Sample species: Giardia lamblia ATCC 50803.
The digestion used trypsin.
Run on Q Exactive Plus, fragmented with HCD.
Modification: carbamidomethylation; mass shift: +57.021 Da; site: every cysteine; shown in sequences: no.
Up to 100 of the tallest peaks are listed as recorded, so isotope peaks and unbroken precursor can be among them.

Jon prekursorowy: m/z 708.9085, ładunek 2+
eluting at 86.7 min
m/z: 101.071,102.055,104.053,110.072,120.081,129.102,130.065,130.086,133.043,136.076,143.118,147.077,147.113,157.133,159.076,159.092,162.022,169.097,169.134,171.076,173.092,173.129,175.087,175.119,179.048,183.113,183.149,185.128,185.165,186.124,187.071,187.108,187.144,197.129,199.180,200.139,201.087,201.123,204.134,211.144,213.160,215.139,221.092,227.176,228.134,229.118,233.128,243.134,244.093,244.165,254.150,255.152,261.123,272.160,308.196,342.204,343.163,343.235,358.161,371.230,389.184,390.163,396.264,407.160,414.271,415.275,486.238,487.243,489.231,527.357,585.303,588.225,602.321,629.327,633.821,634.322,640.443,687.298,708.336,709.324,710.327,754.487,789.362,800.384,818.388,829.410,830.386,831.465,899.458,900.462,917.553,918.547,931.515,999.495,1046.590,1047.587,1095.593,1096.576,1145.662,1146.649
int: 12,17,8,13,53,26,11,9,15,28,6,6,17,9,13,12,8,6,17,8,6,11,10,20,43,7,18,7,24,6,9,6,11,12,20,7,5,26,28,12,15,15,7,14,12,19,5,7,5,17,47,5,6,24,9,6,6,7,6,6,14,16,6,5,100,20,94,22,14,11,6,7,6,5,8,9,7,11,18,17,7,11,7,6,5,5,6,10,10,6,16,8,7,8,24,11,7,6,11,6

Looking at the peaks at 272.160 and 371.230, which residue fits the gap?
The spacing comes out at 99.070. That corresponds to valine (V), residue mass 99.068.

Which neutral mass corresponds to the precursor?
Neutral mass = 2 × (m/z − 1.00728) = 1415.802 Da.

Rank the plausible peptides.
ASLVEYNLLPIGK
P(correct): 0.99

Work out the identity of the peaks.
102.055 [imm E], 129.102 [y1-H2O], 130.086 [y1-NH3], 136.076 [imm Y], 147.113 [y1], 159.076 [b2], 186.124 [y2-H2O], 187.108 [y2-NH3], 204.134 [y2], 244.165 [a3], 254.150 [b3-H2O], 255.152 [b3-H2O iso1], 272.160 [b3], 342.204 [int. LVE], 343.235 [a4], 371.230 [b4], 396.264 [y4-H2O], 407.160 [int. EYN], 414.271 [y4], 415.275 [y4 iso1], 527.357 [y5], 640.443 [y6], 754.487 [y7], 917.553 [y8], 1046.590 [y9], 1047.587 [y9 iso1], 1145.662 [y10]

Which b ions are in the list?
b2, b3 and b4.

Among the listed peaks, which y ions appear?
y1, y2, y4, y5, y6, y7, y8, y9 and y10.